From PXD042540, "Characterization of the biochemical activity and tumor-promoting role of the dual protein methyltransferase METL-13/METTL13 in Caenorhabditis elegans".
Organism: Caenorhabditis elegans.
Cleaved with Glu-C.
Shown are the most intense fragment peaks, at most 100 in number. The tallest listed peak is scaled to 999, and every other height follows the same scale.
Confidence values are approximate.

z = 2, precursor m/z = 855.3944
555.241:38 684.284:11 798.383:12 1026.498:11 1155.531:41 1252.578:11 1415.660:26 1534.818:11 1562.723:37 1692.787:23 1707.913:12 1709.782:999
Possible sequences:
1. DTSTRTHNLEPYFE: probable
PTMs: none | Mass error: +2.9 ppm | Precursor neutral mass: 1708.774 Da | Specificity: one end was not made by the enzyme | Residues whose order the peaks leave open: D1-L9
Ions assigned: y4 = 555.241; y5 = 684.284; b9 = 1026.498; b10 = 1155.531; b11 = 1252.578; b12 = 1415.660; b13 = 1562.723